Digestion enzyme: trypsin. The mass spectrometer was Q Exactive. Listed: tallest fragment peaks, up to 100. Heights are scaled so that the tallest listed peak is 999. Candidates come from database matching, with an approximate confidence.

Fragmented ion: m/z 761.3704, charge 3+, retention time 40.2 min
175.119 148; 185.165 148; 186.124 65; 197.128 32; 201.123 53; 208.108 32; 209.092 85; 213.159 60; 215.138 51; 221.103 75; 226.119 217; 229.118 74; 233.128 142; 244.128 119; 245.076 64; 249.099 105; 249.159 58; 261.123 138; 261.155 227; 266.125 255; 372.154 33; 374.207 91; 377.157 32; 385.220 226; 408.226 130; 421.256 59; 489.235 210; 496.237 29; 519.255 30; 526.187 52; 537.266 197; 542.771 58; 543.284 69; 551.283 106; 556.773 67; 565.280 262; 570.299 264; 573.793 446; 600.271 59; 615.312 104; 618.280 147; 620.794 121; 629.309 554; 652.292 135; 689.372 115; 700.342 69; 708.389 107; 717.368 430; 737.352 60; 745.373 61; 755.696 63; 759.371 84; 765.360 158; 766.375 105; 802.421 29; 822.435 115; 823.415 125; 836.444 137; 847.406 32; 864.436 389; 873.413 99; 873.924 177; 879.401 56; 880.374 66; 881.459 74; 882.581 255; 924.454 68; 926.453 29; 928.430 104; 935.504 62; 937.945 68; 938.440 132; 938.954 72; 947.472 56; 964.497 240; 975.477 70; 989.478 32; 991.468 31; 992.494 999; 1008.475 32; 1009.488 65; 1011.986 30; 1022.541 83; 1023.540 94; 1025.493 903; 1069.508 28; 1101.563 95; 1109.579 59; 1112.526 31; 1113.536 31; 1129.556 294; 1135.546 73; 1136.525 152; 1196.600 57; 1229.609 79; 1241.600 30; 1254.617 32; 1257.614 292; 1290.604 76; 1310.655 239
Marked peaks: 261.155 -> y2 +NK; 408.226 -> y3 +F; 537.266 -> y4 +E; 652.292 -> y5 +D; 1025.493 -> y8 +PYL; 1290.604 -> y10 +HQ; 385.220 -> b3 +RLD; 570.299 -> b5 +AN; 717.368 -> b6 +F; 864.436 -> b7 +F; 992.494 -> b8 +Q; 1129.556 -> b9 +H; 565.280 -> b9^2; 1257.614 -> b10 +Q; 629.309 -> b10^2; 759.371 -> b12^2 +PY; 937.945 -> b15^2 +LDE; 244.128 -> y2-NH3; 519.255 -> y4-H2O; 1008.475 -> y8-NH3; 1135.546 -> y9-H2O; 1136.525 -> y9-NH3; 700.342 -> b6-NH3; 847.406 -> b7-NH3; 975.477 -> b8-NH3; 1112.526 -> b9-NH3; 620.794 -> b10-NH3^2; 689.372 -> a6; 836.444 -> a7; 964.497 -> a8; 1101.563 -> a9; 1229.609 -> a10; 755.696 -> prec-NH3^3; 201.123 -> LD-CO internal; 226.119 -> QP internal; 229.118 -> LD internal; 233.128 -> PY-CO internal; 245.076 -> DE internal; 261.123 -> PY internal; 266.125 -> QH internal; 374.207 -> PYL internal; 489.235 -> PYLD internal; 618.280 -> PYLDE internal; 938.440 -> b15^2 M+1; 1113.536 -> b9-NH3 M+1
Candidates:
  RLDANFFQHQPYLDEFNK (prob. 99%)
Chemical formula: C105H148N28O30
Intensity explained: 65%
Cleavages seen: 12 of 17
Precursor neutral mass: 2281.089 Da